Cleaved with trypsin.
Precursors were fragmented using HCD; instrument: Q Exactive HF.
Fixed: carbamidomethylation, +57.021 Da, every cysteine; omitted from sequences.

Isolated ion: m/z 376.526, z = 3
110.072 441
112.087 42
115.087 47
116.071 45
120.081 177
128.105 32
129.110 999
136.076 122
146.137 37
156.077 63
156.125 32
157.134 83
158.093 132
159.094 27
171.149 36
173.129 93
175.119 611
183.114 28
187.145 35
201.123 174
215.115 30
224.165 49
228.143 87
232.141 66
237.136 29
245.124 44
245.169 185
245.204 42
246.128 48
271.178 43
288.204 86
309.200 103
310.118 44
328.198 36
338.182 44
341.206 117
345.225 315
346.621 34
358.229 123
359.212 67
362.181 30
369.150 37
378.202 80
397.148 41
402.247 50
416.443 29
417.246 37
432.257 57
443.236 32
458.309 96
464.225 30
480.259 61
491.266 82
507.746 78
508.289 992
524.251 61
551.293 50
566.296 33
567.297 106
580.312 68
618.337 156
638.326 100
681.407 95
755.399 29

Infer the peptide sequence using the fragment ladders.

Given a precursor m/z of 376.526 and a charge of 3+, the neutral mass equals 1126.556 Da.

y ladder, starting at 19.018 for water plus a proton, read from the C-terminus:
y1 175.119: +156.101 = R
y2 232.141: +57.022 = G
y3 345.225: +113.084 = L/I
y4 458.309: +113.084 = L/I
y5 618.337: +160.028 = C(+57.02)
y6 755.399: +137.062 = H
Step from the last y ion to MH+: 372.16 = maybe W + W

Reading, N- to C-terminus: (372.16 Da)HCLLGR (unresolved stretches are given as masses). Leu and Ile weigh the same, so both are written L.

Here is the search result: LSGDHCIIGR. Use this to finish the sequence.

The gap of 372.16 is LSGD, calculated 372.164.
The peptide's calculated mass is 1126.555 Da.

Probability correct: 0.99
Ions assigned:
mz,ion
175.119,y1
110.072,immonium H
345.225,y3
201.123,b2
618.337,y5
158.093,y1-NH3
458.309,y4
173.129,a2
378.202,y6++
507.746,y9++
232.141,y2
112.087,immonium R-NH3
397.148,internal SGDH
328.198,y3-NH3
215.115,y2-NH3
464.225,y8++
755.399,y6
183.114,b2-H2O
159.094,y1-NH3 M+1